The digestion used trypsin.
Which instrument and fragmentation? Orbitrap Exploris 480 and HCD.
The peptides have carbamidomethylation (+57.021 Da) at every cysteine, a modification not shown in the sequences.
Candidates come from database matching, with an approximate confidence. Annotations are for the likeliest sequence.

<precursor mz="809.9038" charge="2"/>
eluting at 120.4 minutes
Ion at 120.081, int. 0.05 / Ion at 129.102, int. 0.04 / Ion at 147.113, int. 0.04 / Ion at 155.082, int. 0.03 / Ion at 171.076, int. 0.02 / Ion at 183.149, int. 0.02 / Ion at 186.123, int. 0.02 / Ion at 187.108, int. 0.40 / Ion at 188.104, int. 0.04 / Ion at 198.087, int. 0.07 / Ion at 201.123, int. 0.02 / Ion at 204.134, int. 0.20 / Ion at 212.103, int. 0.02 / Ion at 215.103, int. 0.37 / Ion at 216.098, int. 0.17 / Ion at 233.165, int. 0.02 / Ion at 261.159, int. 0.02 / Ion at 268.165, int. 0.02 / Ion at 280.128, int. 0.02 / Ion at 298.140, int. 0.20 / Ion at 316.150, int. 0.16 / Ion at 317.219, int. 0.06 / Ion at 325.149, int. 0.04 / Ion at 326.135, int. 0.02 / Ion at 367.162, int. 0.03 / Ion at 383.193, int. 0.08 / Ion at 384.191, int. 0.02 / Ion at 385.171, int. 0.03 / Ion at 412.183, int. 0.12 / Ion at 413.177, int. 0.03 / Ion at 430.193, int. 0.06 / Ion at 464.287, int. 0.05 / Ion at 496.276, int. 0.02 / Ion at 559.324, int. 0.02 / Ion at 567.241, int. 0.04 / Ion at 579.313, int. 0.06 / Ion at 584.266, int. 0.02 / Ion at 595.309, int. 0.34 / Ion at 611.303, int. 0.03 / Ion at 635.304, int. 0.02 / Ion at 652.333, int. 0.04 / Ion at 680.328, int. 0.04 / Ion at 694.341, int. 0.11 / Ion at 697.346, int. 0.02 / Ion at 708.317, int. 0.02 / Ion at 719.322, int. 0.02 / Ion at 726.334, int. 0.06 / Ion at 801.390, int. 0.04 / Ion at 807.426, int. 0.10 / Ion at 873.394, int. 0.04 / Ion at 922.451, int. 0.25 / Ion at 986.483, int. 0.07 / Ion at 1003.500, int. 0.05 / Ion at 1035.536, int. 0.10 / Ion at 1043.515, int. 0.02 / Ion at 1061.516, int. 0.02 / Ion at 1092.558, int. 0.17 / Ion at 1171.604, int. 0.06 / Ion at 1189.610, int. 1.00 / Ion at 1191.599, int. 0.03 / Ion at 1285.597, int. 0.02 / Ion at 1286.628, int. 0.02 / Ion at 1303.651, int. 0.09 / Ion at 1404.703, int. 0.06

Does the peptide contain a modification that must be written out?
The answer is no.

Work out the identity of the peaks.
147.113: y1, 204.134: y2, 317.219: y3, 464.287: y4, 579.313: y5, 694.341: y6, 807.426: y7, 922.451: y8, 1035.536: y9, 1092.558: y10, 1189.610: y11, 595.309: y11++, 1303.651: y12, 652.333: y12++, 1404.703: y13, 215.103: b2, 316.150: b3, 430.193: b4, 584.266: b6, 697.346: b7, 129.102: y1-H2O, 186.123: y2-H2O, 1171.604: y11-H2O, 1286.628: y12-NH3, 298.140: b3-H2O, 412.183: b4-H2O, 567.241: b6-NH3, 680.328: b7-NH3, 187.108: a2, 801.390: prec-NH3++, 155.082: internal-PG, 188.104: internal-TN-CO, 198.087: internal-TN-H2O, 201.123: internal-VT, 212.103: internal-NP, 216.098: internal-TN, 233.165: internal-FI-CO, 261.159: internal-FI, 268.165: internal-PGL, 383.193: internal-PGLD, 496.276: internal-PGLDI, 611.303: internal-PGLDID, 120.081: imm. F

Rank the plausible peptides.
DVTNPGLDIDDFIGK, 99%

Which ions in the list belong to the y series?
y1, y2, y3, y4, y5, y6, y7, y8, y9, y10, y11, y12 and y13.

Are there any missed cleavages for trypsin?
No site was missed.

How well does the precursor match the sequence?
Since the calculated m/z is 809.9016, the error works out to +2.7 ppm.